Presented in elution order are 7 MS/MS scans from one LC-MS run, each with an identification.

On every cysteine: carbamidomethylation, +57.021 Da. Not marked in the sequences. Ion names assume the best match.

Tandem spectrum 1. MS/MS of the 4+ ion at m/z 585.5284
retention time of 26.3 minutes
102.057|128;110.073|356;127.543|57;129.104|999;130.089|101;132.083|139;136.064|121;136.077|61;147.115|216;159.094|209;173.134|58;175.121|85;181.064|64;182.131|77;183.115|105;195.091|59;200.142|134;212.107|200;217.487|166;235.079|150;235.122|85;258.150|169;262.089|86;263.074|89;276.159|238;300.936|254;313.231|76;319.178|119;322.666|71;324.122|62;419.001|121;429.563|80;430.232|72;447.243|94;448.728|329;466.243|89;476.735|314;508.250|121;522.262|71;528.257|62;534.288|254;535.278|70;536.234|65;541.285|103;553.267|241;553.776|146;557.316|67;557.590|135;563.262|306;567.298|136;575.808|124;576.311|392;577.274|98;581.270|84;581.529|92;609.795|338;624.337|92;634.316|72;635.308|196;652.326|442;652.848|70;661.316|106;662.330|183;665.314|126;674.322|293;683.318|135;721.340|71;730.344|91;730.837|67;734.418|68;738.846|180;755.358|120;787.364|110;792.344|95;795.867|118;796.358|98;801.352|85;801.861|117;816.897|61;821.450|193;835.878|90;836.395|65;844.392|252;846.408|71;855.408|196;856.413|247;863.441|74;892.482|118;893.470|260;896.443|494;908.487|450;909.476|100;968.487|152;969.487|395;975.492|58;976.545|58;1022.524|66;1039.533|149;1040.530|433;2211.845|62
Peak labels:
102.057  imm(E)
110.073  imm(H)
159.094  imm(W)
175.121  y_1+
319.178  y_3+
322.666  y_6-H2O++
447.243  y_4+
448.728  y_8++
508.250  y_9-H2O++
553.267  b_5+
563.262  y_15+++
581.270  precursor-NH3++++
609.795  y_11++
624.337  a_6+
634.316  b_6-H2O+
652.326  b_6+
662.330  y_6+
665.314  y_12-H2O++
674.322  y_12++
738.846  y_13++
787.364  y_14-NH3++
795.867  y_14++
835.878  y_15-NH3++
844.392  y_15++
846.408  b_8-NH3+
863.441  b_8+
896.443  y_8+
Ranked matches:
- WATHGVPNEENAHPHQSQSGR (prob. 90%)
Calculated monoisotopic mass: 2338.0588 Da
Cleavages seen: 11 of 20
Source protein: Glutamine--fructose-6-phosphate aminotransferase [isomerizing] (glmS, A0A2X0QFP9)

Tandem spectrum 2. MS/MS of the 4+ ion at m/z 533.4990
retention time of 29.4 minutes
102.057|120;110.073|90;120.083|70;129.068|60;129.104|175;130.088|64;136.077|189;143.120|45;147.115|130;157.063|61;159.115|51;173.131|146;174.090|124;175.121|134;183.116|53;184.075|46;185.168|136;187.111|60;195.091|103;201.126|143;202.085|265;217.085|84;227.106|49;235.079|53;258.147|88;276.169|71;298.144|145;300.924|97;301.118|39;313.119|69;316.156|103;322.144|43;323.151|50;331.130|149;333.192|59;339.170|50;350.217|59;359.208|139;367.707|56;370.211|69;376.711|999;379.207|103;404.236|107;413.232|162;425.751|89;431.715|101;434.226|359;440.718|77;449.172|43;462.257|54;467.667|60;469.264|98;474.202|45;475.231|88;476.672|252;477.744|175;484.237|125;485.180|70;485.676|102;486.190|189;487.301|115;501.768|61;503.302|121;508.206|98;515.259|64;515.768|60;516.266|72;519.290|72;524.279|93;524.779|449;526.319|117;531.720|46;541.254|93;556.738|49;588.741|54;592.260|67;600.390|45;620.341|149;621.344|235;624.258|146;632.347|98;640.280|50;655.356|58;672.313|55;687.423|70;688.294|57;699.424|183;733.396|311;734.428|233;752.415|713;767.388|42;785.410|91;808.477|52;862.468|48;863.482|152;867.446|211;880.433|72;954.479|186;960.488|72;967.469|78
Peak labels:
110.073  imm(H)
136.077  imm(Y)
175.121  y_1+
185.168  a_2+
434.226  b_8-NH3++
469.264  b_9-H2O++
474.202  y_7++
531.720  y_8++
541.254  y_4+
556.738  y_9-CH4SO++
588.741  y_9++
592.260  y_10-CH4SO++
624.258  y_10++
640.280  y_16+++
688.294  y_5+
767.388  b_7-H2O+
785.410  b_7+
867.446  b_8-NH3+
Ranked matches:
- VLGHQSYVANDCVM(ox)HNDR (prob. 90%)
Calculated monoisotopic mass: 2129.9371 Da
Cleavages seen: 9 of 17
Source protein: DNA mismatch repair protein MutS (mutS, A0A1D2LYB1)
Further peaks fit a co-eluting peptide: VSM(ox)TEVAGTR, 2+, precursor 533.77. Ions: b_2+ 187.111, y_2+ 276.169, y_3+ 333.192, y_5+ 503.302, y_6+ 632.347, y_7+ 733.396, y_8+ 880.433, y_9+ 967.469

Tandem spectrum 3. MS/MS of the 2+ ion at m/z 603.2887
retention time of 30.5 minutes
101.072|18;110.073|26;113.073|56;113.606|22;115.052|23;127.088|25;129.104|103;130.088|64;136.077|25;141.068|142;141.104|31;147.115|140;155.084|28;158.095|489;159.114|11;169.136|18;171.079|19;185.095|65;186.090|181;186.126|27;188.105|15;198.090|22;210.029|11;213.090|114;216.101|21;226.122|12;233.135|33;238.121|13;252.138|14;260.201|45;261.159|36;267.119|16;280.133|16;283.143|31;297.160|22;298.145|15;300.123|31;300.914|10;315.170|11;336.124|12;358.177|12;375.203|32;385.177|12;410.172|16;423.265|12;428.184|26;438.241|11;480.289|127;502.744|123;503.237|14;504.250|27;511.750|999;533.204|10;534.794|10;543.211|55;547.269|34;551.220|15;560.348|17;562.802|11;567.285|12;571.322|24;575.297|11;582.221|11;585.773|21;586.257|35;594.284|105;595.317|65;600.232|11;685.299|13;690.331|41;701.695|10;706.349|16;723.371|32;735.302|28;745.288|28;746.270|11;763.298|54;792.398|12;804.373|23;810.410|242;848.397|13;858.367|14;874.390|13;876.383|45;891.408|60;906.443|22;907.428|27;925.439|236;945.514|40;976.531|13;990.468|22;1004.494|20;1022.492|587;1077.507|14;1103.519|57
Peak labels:
101.072  a_1+
129.104  y_1-H2O+
130.088  y_1-NH3+
147.115  y_1+
188.105  a_2+
198.090  b_2-H2O+
216.101  b_2+
261.159  y_2+
297.160  b_3-H2O+
298.145  b_3-NH3+
315.170  b_3+
358.177  y_3-NH3+
375.203  y_3+
385.177  b_4-NH3+
504.250  y_4+
594.284  precursor-H2O++
685.299  b_6-NH3+
690.331  y_5+
804.373  y_6+
891.408  y_7+
990.468  y_8+
1077.507  y_9+
Ranked matches:
- QSVSNWENNK (prob. 90%)
Calculated monoisotopic mass: 1204.5473 Da
Cleavages seen: 9 of 9
Source protein: Transcriptional regulator (BTBSAS_60067, A0A1D2KFI5)

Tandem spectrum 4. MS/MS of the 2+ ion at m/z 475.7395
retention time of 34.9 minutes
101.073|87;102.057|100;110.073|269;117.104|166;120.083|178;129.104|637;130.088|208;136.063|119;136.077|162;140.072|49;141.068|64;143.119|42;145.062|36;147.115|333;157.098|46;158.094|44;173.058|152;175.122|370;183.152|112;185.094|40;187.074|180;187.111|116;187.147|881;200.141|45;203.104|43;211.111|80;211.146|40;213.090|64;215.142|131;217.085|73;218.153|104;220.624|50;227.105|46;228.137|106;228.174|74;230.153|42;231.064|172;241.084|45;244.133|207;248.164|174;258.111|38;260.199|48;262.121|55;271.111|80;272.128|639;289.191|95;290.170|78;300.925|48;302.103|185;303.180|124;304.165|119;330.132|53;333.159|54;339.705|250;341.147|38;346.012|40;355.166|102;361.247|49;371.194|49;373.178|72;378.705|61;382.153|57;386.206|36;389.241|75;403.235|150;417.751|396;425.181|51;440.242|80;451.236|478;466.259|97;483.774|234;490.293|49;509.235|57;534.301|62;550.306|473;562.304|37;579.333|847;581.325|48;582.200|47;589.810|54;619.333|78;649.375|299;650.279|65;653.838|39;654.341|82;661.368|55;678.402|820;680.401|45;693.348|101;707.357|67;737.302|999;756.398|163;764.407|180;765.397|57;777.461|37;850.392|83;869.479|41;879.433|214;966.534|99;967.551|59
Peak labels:
101.073  a_2+
102.057  imm(E)
120.083  imm(F)
158.094  y_1-NH3+
175.122  y_1+
258.111  b_3+
304.165  y_2+
371.194  b_4+
693.348  y_5+
879.433  y_7+
Ranked matches:
- AGEIFEER (prob. 90%)
Calculated monoisotopic mass: 949.4505 Da
Cleavages seen: 5 of 7
Source protein: Fructose-1,6-bisphosphatase class 3 (fbp, A0AAW9K4C8)

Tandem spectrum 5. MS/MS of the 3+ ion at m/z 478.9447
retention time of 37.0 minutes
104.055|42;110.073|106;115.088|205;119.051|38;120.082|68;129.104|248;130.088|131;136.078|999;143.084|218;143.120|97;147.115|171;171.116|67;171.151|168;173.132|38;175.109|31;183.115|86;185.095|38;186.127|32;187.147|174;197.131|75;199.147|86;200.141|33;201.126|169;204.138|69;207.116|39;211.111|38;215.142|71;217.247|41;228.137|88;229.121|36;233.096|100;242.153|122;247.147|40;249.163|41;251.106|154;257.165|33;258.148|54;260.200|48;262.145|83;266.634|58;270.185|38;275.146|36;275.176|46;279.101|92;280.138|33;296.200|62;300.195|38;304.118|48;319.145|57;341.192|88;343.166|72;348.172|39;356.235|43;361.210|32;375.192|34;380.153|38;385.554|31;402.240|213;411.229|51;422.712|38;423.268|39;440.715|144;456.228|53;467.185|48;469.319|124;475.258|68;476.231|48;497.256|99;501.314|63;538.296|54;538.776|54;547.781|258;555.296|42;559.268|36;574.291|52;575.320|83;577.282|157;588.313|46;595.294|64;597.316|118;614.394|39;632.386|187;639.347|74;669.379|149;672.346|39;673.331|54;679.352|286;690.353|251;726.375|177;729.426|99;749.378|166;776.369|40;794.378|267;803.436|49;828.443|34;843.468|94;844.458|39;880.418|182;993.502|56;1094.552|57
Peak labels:
120.082  b_2-H2O++
129.104  y_1-H2O+
130.088  y_1-NH3+
136.078  imm(Y)
147.115  y_1+
257.165  b_2+
258.148  y_2-NH3+
275.176  y_2+
356.235  b_3+
469.319  b_4+
575.320  y_5+
632.386  b_5+
672.346  y_6-H2O+
673.331  y_6-NH3+
690.353  y_6+
803.436  y_7+
843.468  b_7-NH3+
Ranked matches:
- KQVLYLDSNVQK (prob. 99%)
Calculated monoisotopic mass: 1433.7878 Da
Cleavages seen: 8 of 11
Source protein: Bacteriocin transport accessory protein (BTBSAS_310005, A0A2X0S3K6)
Further peaks fit a co-eluting peptide: AAVVTIMGHVDHGK, 3+, precursor 478.93. Ions: b_2+ 143.084, y_2+ 204.138, b_3+ 242.153, y_4+ 456.228, y_5+ 555.296, y_7+ 749.378, y_8+ 880.418, y_9+ 993.502, y_10+ 1094.552

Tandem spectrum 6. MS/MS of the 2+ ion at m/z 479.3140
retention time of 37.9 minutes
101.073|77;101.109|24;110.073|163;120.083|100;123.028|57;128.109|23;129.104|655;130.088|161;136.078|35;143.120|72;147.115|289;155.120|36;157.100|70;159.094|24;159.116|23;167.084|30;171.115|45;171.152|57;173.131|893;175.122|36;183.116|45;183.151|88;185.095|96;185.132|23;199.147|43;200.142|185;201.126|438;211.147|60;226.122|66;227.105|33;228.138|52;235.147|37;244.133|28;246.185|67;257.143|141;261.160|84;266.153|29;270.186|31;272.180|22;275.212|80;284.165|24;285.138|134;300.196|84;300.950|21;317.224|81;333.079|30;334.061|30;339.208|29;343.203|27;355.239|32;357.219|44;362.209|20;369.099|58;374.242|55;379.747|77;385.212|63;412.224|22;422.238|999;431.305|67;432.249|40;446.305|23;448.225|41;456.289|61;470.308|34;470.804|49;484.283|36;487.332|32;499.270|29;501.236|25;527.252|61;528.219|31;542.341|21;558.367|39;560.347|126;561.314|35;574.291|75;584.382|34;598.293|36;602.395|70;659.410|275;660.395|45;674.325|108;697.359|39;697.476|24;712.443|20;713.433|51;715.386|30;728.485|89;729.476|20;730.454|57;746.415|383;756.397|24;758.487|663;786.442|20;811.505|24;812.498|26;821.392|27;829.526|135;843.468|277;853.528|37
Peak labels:
101.109  a_1+
129.104  y_1-H2O+
130.088  y_1-NH3+
147.115  y_1+
244.133  y_2-NH3+
261.160  y_2+
357.219  y_3-NH3+
374.242  y_3+
470.308  precursor-H2O++
470.804  precursor-NH3++
487.332  y_4+
558.367  y_5+
584.382  b_6+
697.476  b_7+
728.485  y_7+
811.505  b_8+
812.498  y_8-NH3+
829.526  y_8+
Ranked matches:
- KTGLALLNK (prob. 90%)
Calculated monoisotopic mass: 956.6019 Da
Cleavages seen: 7 of 8
Source protein: Amino acid ABC transporter ATP-binding protein (glnQ, A0A1D2KR30)
Further peaks fit a co-eluting peptide: IPSVQDAVK, 2+, precursor 478.78. Ions: b_2+ 211.147, y_2+ 246.185, y_3+ 317.224, y_4+ 432.249, y_7+ 746.415, y_8+ 843.468

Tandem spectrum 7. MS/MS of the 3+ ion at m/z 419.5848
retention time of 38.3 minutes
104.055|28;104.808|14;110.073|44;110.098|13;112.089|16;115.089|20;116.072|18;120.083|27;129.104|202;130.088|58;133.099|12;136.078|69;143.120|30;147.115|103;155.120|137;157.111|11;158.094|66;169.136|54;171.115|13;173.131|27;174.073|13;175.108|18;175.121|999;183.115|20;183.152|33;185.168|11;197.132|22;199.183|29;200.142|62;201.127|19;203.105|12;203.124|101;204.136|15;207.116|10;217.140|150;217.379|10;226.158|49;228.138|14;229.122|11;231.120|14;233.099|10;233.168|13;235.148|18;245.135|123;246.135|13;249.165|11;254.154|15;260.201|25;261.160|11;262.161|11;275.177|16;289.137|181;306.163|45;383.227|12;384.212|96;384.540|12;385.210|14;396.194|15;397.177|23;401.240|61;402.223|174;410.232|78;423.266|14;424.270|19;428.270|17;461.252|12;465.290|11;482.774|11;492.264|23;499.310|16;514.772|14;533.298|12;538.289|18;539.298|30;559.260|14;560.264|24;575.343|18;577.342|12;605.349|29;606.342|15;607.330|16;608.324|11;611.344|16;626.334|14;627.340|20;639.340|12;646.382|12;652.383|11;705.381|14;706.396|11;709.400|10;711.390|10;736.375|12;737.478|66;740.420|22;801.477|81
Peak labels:
104.055  imm(M)
112.089  imm(R-NH3)
157.111  y_1-H2O+
158.094  y_1-NH3+
175.121  y_1+
203.124  a_2+
231.120  b_2+
401.240  y_7++
465.290  y_8++
492.264  y_4+
533.298  b_10-NH3++
605.349  y_5+
652.383  b_6+
737.478  y_7-CH4SO+
801.477  y_7+
Ranked matches:
- VMPKPVIAM(ox)VR (prob. 95%)
Calculated monoisotopic mass: 1255.7145 Da
Cleavages seen: 6 of 10
Source protein: 1,4-dihydroxy-2-naphthoyl-CoA synthase (menB, A0A1D2LP08)

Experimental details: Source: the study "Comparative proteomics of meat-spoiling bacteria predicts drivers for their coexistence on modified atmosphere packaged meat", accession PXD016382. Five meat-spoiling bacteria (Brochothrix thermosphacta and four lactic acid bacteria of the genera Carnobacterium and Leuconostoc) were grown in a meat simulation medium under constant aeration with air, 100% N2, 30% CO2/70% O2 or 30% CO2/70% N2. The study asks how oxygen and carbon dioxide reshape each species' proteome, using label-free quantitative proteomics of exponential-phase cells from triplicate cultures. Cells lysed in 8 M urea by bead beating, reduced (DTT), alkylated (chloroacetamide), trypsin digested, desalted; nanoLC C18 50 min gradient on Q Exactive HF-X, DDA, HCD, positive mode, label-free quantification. Experimental condition: material: bacterial cells; medium: meat simulation medium; time: exponential growth phase. For digestion, trypsin was used. Instrument and fragmentation method: Q Exactive HF-X, HCD.